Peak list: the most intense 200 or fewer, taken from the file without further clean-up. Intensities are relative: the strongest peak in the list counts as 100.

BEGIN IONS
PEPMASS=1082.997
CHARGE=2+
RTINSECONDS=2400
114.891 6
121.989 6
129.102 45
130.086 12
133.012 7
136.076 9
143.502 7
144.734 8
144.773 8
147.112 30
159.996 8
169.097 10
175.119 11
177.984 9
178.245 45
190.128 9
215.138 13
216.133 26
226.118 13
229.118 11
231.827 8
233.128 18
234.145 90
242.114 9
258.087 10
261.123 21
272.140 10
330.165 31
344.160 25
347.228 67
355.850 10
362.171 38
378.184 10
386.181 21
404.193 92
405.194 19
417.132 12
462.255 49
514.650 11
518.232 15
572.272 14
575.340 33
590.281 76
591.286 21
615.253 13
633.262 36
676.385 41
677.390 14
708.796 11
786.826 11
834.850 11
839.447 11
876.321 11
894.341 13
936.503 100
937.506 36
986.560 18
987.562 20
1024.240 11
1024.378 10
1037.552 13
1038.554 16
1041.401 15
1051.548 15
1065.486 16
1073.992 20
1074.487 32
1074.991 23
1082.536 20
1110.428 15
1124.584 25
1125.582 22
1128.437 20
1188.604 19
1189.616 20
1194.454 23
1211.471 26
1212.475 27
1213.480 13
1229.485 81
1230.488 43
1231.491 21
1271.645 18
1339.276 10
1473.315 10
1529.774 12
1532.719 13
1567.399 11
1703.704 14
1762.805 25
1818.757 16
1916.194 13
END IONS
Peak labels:
* 129.102 = y1-H2O+
* 130.086 = y1-NH3+
* 136.076 = imm. Y
* 147.112 = y1+
* 169.097 = b2-NH3+
* 215.138 = int. TL
* 216.133 = y2-H2O+
* 229.118 = int. LD
* 233.128 = int. PY-CO
* 234.145 = y2+
* 261.123 = int. PY
* 330.165 = int. TLD
* 344.160 = int. TPY-H2O
* 347.228 = y3+
* 362.171 = int. TPY
* 386.181 = b3-H2O+
* 404.193 = b3+
* 405.194 = b3+ iso1
* 462.255 = y4+
* 518.232 = b4+
* 575.340 = y5+
* 590.281 = int. PYTLD
* 591.286 = int. PYTLD iso1
* 615.253 = b10++
* 633.262 = b5+
* 676.385 = y6+
* 677.390 = y6+ iso1
* 786.826 = b13-H2O++
* 839.447 = y7+
* 876.321 = b7-H2O+
* 894.341 = b7+
* 936.503 = y8+
* 937.506 = y8+ iso1
* 1024.378 = b8-NH3+
* 1037.552 = y9+
* 1038.554 = y9+ iso1
* 1041.401 = b8+
* 1073.992 = parent-H2O++
* 1074.487 = parent-NH3++
* 1074.991 = parent-NH3++ iso1
* 1110.428 = b9-H2O+
* 1124.584 = y10+
* 1125.582 = y10+ iso1
* 1128.437 = b9+
* 1211.471 = b10-H2O+
* 1212.475 = b10-NH3+
* 1213.480 = b10-NH3+ iso1
* 1229.485 = b10+
* 1230.488 = b10+ iso1
* 1231.491 = b10+ iso2
* 1271.645 = y11+
* 1532.719 = y13+
* 1818.757 = b15+
ID: KGW(diox)NDC(cam)TFSTPYTLDLSK [90%]
Chemical formula: C95H141N23O33S; Explained intensity: 75%; Bonds covered: 14 of 17; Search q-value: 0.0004

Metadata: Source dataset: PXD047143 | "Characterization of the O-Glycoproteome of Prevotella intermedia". Species sampled: Prevotella intermedia ATCC 25611 = DSM 20706. Experimental condition: strain: ATCC 25611. Cleavage enzyme: trypsin. Instrument of acquisition: Orbitrap Fusion Lumos.